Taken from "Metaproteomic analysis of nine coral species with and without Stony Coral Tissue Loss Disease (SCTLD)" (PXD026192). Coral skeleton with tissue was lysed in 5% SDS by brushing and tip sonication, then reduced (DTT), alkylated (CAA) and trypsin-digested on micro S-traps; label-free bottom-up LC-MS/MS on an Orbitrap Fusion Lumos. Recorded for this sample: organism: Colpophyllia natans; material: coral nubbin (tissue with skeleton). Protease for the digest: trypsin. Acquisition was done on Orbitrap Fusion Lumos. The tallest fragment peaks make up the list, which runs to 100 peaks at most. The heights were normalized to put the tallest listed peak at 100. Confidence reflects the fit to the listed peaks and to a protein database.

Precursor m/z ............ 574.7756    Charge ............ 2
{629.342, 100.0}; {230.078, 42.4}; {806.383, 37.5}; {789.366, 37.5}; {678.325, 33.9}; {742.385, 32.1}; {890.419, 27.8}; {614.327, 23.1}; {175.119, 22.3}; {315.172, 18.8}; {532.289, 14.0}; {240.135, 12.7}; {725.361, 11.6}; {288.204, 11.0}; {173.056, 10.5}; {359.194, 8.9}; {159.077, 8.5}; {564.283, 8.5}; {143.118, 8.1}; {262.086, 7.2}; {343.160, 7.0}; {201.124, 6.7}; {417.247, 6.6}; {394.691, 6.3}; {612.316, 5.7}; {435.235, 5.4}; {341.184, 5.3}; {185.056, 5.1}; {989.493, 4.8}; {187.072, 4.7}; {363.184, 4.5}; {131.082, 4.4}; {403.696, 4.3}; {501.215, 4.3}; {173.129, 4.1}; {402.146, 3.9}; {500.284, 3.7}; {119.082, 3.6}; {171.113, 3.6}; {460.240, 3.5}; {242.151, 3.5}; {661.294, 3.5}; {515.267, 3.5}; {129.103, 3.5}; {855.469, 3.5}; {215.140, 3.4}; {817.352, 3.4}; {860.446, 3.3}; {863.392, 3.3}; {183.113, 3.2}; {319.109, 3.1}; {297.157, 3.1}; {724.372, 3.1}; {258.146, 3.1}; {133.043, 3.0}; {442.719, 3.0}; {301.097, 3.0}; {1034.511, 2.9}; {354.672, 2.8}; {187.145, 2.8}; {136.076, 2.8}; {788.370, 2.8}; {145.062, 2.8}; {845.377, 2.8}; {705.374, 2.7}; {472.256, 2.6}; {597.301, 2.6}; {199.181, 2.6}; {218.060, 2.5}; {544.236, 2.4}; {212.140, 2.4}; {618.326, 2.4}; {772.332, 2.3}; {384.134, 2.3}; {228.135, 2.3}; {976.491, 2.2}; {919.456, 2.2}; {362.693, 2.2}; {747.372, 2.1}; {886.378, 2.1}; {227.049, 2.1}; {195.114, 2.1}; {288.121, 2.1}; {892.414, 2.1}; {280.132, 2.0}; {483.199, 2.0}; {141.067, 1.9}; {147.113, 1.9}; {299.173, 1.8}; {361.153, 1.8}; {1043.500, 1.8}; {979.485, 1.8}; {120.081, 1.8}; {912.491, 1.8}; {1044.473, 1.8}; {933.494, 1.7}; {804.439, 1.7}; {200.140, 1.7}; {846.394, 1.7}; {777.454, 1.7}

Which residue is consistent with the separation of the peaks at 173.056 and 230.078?
The peaks are 57.022 apart, matching glycine (G) with residue mass 57.021.

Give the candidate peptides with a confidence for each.
DGGLQNM(+15.99)EIR
Assignment confidence: 0.99

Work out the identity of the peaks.
175.12 -> y1 | 288.20 -> y2 | 417.25 -> y3 | 564.28 -> y4 | 678.33 -> y5 | 806.38 -> y6 | 403.70 -> y6(2+) | 460.24 -> y7(2+) | 976.49 -> y8 | 173.06 -> b2 | 230.08 -> b3 | 343.16 -> b4 | 500.28 -> y4-CH4SO | 614.33 -> y5-CH4SO | 661.29 -> y5-NH3 | 742.39 -> y6-CH4SO | 788.37 -> y6-H2O | 394.69 -> y6-H2O(2+) | 855.47 -> y7-CH4SO | 912.49 -> y8-CH4SO | 145.06 -> a2 | 228.14 -> internal-GGL | 299.17 -> internal-GLQ

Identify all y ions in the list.
y1, y2, y3, y4, y5, y6, y7 and y8.

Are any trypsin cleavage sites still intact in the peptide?
Zero.